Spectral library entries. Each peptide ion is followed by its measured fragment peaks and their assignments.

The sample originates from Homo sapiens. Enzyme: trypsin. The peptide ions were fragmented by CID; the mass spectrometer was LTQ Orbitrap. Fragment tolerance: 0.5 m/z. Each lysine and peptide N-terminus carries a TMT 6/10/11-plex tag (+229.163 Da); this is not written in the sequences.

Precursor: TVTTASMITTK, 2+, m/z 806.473
```
#1 230.11/18
#2 286.97/11
#3 313.29/9
#4 331.20/27 (b(1))
#5 376.22/42 (y(1))
#6 412.26/13 (b(2)-18)
#7 430.35/25 (b(2))
#8 432.27/15
#9 477.32/33 (y(2))
#10 531.14/30 (b(3))
#11 534.09/11
#12 578.37/100 (y(3))
#13 588.46/10
#14 614.32/14 (b(4)-18)
#15 628.34/10
#16 632.17/23 (b(4))
#17 647.84/14
#18 659.96/11
#19 675.47/15
#20 685.26/22 (b(5)-18)
#21 691.50/48 (y(4))
#22 703.32/53 (b(5))
#23 713.42/9
#24 727.54/11
#25 749.07/16
#26 757.42/18
#27 767.20/13
#28 772.17/23
#29 774.78/10
#30 775.42/16
#31 784.51/74
#32 788.44/30
#33 790.47/55 (b(6))
#34 797.40/75 (prec-18^2+)
#35 822.41/15 (y(5))
#36 893.52/12
#37 903.43/22 (b(7)-18)
#38 909.39/67 (y(6))
#39 910.49/13 (y(6) iso1)
#40 921.43/38 (b(7))
#41 953.55/11
#42 980.63/58 (y(7))
#43 984.39/10
#44 1034.44/44 (b(8))
#45 1063.57/9 (y(8)-18)
#46 1068.42/19
#47 1081.54/61 (y(8))
#48 1082.64/10 (y(8) iso1)
#49 1091.69/8
#50 1135.49/14 (b(9))
#51 1180.66/22
#52 1181.69/14
#53 1182.70/70 (y(9))
#54 1183.56/28 (y(9) iso1)
#55 1218.75/15 (b(10)-18)
#56 1251.91/12
#57 1254.65/12
#58 1281.89/27 (y(10))
#59 1382.77/13
#60 1419.15/12
#61 1436.55/9
#62 1453.74/68
#63 1454.77/75
#64 1455.83/26
```
Chance of being right: 99%